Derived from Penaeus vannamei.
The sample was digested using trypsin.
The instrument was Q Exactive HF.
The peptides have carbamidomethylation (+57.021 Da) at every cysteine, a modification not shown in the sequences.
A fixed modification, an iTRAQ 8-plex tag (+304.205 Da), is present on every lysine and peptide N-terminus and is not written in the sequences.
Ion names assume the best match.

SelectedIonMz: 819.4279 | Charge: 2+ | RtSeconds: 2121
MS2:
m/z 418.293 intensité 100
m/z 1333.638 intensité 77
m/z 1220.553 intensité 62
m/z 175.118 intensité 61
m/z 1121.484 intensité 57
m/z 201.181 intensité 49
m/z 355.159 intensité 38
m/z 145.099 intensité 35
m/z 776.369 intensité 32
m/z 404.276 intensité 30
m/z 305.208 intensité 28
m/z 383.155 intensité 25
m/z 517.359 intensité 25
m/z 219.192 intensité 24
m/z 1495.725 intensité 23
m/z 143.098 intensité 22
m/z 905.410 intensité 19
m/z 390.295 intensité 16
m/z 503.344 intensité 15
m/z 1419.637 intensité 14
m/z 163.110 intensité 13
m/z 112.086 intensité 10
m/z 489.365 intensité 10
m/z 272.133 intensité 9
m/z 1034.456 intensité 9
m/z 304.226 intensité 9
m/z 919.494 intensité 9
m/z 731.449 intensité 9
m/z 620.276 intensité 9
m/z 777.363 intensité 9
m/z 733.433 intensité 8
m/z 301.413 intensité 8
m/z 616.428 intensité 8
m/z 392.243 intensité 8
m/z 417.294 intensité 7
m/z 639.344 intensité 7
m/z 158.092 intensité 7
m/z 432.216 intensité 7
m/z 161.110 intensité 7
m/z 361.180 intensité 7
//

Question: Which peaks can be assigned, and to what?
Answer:
175.118 → y(1)+ +R
361.180 → y(3)+ +GE
432.216 → y(4)+ +A
620.276 → y(6)+ +GM
776.369 → y(8)+ +GV
905.410 → y(9)+ +E
1034.456 → y(10)+ +E
1121.484 → y(11)+ +S
1220.553 → y(12)+ +V
418.293 → b(1)+ +L
517.359 → b(2)+ +V
733.433 → b(4)+ +SE
919.494 → b(6)+ +EG
158.092 → y(1)-NH3+
390.295 → a(1)+
489.365 → a(2)+
112.086 → R-NH3 immonium
305.208 → whole tag

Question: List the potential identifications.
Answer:
  LVSEEGVGMAGER (confident)

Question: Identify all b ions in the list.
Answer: b1, b2, b4 and b6.

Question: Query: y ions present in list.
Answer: y1, y3, y4, y6, y8, y9, y10, y11 and y12.

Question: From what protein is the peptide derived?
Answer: Putative cytoplasmic FMR1-interacting protein (C7M84_022327, A0A3R7T0R6), residues 297 to 309.